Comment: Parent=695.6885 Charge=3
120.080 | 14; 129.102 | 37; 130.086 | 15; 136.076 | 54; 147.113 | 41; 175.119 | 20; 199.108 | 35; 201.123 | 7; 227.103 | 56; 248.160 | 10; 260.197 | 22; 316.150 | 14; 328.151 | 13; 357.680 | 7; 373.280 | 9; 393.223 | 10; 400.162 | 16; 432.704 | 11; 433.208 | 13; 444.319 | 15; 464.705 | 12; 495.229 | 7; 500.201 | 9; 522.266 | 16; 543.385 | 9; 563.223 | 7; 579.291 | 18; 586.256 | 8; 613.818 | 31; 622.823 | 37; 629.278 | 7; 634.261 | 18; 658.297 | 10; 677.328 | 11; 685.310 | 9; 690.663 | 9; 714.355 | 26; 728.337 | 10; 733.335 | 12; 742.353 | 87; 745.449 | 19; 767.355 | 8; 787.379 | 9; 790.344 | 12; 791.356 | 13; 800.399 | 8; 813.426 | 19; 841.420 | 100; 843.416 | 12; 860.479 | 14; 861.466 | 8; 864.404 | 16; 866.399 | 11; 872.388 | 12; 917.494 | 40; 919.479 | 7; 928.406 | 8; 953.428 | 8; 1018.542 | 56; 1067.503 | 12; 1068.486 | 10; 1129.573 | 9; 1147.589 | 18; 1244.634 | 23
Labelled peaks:
  129.102 y1-H2O
  130.086 y1-NH3
  136.076 imm Y
  147.113 y1
  199.108 int PE-CO
  227.103 int PE
  260.197 y2
  328.151 int PET
  373.280 y3
  393.223 b4
  444.319 y4
  500.201 int PETGD
  522.266 b5
  543.385 y5
  579.291 b6
  613.818 y12-H2O²⁺
  622.823 y12²⁺
  714.355 a7
  742.353 b7
  745.449 y7
  813.426 a8
  841.420 b8
  860.479 y8
  917.494 y9
  1018.542 y10
  1067.503 b10
  1129.573 y11-H2O
  1147.589 y11
  1244.634 y12
Rank 1: AIAHEGYVPETGDSDVALLK (almost certain)
Chemical formula: C92H145N23O32; Bonds covered: 15 of 19; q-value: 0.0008

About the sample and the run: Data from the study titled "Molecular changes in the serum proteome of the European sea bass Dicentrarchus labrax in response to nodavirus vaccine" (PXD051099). Biological source: Dicentrarchus labrax. Serum proteins run briefly into SDS-PAGE, excised as a single band, trypsin digested; peptides separated by reverse-phase nanoLC (Vanquish Neo) and analysed label-free on an Orbitrap Exploris 480. Recorded for this sample: material: blood serum. Proteins were proteolysed with trypsin. Run on Orbitrap Exploris 480.